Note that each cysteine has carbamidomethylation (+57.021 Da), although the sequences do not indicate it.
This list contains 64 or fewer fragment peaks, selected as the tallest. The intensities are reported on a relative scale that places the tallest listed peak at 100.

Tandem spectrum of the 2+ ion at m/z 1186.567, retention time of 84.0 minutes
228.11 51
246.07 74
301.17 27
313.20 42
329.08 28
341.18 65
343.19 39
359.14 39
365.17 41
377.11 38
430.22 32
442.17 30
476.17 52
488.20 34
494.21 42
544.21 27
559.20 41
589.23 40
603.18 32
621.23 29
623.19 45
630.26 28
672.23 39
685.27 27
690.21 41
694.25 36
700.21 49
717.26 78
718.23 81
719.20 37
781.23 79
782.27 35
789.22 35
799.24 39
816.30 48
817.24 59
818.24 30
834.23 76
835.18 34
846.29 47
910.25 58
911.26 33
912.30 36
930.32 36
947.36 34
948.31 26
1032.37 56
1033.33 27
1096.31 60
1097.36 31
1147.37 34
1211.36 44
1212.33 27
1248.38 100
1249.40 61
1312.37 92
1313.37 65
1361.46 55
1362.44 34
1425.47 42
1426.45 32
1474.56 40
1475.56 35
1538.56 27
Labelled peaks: 246.07 is b3 | 359.14 is b4 | 365.17 is y3 | 494.21 is y4 | 603.18 is b6-H2O | 621.23 is b6 | 623.19 is y5 | 694.25 is y6 | 718.23 is b7-NH3 | 719.20 is b7-NH3 M+1 | 781.23 is y7 | 782.27 is y7 M+1 | 816.30 is b8-H2O | 817.24 is b8-NH3 | 818.24 is b8-NH3 M+1 | 834.23 is b8 | 835.18 is b8 M+1 | 910.25 is y8 | 911.26 is y8 M+1 | 930.32 is b9-NH3 | 947.36 is b9 | 1096.31 is y10 | 1097.36 is y10 M+1 | 1211.36 is y11 | 1212.33 is y11 M+1 | 1312.37 is y12 | 1313.37 is y12 M+1 | 1425.47 is y13 | 1426.45 is y13 M+1 | 1538.56 is y14
Plausible peptides:
1. SGTIFDNVLITDSVESAEEM[Oxidation]AK | very high, 99%
Modified residues: oxidation on M20
Molecular formula: C100H162N24O40S
Calculated monoisotopic mass: 2371.1101 Da
Matched intensity: 49%
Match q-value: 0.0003
Taxon: Exaiptasia diaphana
Neutral mass: 2371.119 Da

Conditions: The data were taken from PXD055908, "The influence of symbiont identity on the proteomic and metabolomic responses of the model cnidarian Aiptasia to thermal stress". Sampled organism(s): Exaiptasia diaphana. Recorded for this sample: material: host tissue fraction (symbionts removed). Digestion of the proteins employed trypsin. Run on Orbitrap Fusion Lumos, fragmented with HCD. The fragment scans are low resolution (about ±0.5 m/z).